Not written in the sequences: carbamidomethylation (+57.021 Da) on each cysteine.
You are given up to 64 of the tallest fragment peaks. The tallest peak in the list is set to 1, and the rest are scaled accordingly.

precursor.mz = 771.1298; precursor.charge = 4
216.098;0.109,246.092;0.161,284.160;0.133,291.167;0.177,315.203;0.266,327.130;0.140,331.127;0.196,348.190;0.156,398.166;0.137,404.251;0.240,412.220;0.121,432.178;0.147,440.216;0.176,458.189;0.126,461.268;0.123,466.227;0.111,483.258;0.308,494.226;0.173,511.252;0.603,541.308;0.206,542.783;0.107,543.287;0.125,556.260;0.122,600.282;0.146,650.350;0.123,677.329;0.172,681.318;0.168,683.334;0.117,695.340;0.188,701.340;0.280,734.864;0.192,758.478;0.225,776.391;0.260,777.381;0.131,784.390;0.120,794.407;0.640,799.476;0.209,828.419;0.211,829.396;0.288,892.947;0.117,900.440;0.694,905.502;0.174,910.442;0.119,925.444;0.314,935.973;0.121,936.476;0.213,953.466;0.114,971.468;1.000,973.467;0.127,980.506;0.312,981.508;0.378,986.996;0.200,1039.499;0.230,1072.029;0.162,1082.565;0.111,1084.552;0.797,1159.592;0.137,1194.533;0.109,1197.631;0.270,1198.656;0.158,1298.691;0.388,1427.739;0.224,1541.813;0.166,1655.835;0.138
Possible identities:
1. APS[+27.9949]NLPSVMNATSQDIETLLAAQCHLGSK [fair, 75%]
2. [+27.9949]-APSNLPSVMNATSQDIETLLAAQCHLGSK [speculative, 10%]
The doubt is over which residue is modified.
Organism: Gibberella zeae; Neutral mass: 3080.490 Da
Peak identities for the first candidate: 291.167 -> y3 +GSK; 404.251 -> y4 +L; 541.308 -> y5 +H; 701.340 -> y6 +C; 829.396 -> y7 +Q; 900.440 -> y8 +A; 971.468 -> y9 +A; 1084.552 -> y10 +L; 542.783 -> y10++; 1197.631 -> y11 +L; 1298.691 -> y12 +T; 1427.739 -> y13 +E; 1655.835 -> y15 +DI; 828.419 -> y15++; 935.973 -> y17++ +SQ; 398.166 -> b4; 511.252 -> b5 +L; 695.340 -> b7 +PS; 794.407 -> b8 +V; 925.444 -> b9 +M; 1039.499 -> b10 +N; 683.334 -> y6-H2O; 953.466 -> y9-H2O; 494.226 -> b5-NH3; 677.329 -> b7-H2O; 776.391 -> b8-H2O; 777.381 -> b8-NH3; 1194.533 -> b12-NH3; 483.258 -> a5; 216.098 -> SQ internal; 246.092 -> MN internal; 284.160 -> PSV internal; 327.130 -> PS[+27.9949]N internal; 331.127 -> SQD internal; 412.220 -> NLPS internal; 440.216 -> PS[+27.9949]NL internal; 600.282 -> PSVMNA internal; 543.287 -> y10++ iso1; 936.476 -> y17++ iso1

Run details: In terms of species, the sample is from Fusarium graminearum. Recorded for this sample: extract: stress granule-enriched fraction. The protease here was trypsin. MS used: Q Exactive.